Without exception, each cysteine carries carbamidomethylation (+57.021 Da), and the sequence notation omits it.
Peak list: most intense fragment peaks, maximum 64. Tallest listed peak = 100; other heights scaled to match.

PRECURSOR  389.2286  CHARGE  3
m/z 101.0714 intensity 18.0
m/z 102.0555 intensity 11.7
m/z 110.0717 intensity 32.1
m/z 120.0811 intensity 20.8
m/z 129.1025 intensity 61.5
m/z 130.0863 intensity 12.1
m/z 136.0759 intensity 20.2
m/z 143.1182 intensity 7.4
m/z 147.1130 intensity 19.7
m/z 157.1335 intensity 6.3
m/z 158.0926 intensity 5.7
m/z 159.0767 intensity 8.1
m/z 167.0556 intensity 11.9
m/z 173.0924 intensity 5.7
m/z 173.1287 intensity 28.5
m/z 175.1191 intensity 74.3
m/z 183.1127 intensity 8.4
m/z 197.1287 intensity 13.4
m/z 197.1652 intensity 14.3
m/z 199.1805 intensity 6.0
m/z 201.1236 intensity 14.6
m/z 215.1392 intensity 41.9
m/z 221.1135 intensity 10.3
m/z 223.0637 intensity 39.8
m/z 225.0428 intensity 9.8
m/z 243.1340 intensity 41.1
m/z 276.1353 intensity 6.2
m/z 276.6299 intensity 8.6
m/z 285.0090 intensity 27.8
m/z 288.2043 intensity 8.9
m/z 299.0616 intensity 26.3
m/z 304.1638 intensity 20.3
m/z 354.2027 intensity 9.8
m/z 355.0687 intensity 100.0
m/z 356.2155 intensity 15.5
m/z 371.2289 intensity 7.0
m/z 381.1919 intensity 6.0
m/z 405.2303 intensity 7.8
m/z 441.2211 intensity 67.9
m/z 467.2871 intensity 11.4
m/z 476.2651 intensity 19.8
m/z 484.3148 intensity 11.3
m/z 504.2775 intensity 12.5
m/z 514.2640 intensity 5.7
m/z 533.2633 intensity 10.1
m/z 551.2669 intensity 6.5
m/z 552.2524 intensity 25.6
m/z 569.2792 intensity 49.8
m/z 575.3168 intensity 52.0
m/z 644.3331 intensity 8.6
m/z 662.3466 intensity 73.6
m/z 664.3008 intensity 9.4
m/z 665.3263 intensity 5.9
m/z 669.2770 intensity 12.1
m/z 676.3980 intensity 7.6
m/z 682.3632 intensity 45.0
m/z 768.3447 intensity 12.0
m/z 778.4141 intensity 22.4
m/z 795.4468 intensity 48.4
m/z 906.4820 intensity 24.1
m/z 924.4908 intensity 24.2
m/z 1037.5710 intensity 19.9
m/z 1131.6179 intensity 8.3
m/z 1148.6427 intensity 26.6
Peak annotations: {"y1": 175.1191, "y3": 441.2211, "y4": 569.2792, "y6": 795.4468, "y5": 682.3632, "imm. H": 110.0717, "y4-17": 552.2524, "y7": 924.4908, "y7-18": 906.4820, "y6-17": 778.4141, "y2": 304.1638, "y8": 1037.5710, "imm. Q": 101.0714, "internal LEL": 356.2155, "imm. E": 102.0555, "b4-17": 467.2871, "b4": 484.3148, "y3^2+": 221.1135, "b3-17": 354.2027, "y4-17^2+": 276.6299, "b3": 371.2289, "y4-18": 551.2669, "y4-18^2+": 276.1353, "y1-17": 158.0926}
Peptide matches:
1. KLELLQHER - confident, 99%
Elemental formula: C51H88N16O15
Calculated mass: 1164.6615 Da
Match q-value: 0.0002
From protein: Cilia- and flagella-associated protein 45 (Tb08.4A8.180, Q57UZ3)
Location: 209-217
Organism: Trypanosoma brucei
Measured neutral mass: 1164.664 Da
Order not shown by the fragments: none

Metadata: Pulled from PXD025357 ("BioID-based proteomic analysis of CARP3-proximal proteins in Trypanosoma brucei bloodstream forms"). The sample was sourced from Trypanosoma brucei. Conditions of this sample: material: cells; time: bloodstream form. Proteins were digested with trypsin. Acquired on Q Exactive. Fragment m/z values are singly charged equivalents where a charge could be assigned, and as recorded otherwise.